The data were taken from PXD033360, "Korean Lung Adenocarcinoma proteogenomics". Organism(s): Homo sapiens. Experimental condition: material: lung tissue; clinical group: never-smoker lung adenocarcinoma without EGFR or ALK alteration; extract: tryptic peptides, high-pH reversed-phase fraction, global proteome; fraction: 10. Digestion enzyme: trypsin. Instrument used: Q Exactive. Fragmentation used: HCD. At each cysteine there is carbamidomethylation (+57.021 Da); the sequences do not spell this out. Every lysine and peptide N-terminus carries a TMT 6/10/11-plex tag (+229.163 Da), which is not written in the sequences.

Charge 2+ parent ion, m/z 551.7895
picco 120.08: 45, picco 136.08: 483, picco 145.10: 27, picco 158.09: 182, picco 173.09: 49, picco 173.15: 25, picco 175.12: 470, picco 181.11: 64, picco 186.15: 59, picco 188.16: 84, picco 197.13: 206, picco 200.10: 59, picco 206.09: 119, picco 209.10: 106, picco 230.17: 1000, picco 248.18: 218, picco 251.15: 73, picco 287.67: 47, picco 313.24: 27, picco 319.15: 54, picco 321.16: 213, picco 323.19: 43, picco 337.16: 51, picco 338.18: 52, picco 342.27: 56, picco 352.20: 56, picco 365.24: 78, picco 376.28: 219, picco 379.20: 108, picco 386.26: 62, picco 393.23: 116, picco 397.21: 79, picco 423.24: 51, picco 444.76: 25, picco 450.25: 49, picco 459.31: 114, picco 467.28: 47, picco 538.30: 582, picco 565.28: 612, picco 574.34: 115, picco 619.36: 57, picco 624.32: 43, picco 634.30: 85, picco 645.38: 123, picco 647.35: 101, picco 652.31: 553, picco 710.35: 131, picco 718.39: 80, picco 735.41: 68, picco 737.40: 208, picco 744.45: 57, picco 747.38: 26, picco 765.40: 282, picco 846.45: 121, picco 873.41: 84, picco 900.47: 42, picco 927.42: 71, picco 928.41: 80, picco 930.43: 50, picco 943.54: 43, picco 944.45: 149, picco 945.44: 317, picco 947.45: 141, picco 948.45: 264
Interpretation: YGDSLYR
Estimated confidence: 99%
Monoisotopic mass: 1101.5658 Da
Error: -1.2 ppm
Source protein: GTP-binding protein 4 (GTPBP4, Q9BZE4)
Position in protein: 119-125
Assignments:
136.08 → imm. Y
158.09 → y1-NH3+
175.12 → y1+
230.17 → tag ion
321.16 → y2-NH3+
338.18 → y2+
365.24 → a1+
393.23 → b1+
450.25 → b2+
538.30 → y4+
565.28 → b3+
624.32 → a4+
634.30 → b4-H2O+
652.31 → b4+
710.35 → y6+
737.40 → a5+
747.38 → b5-H2O+
765.40 → b5+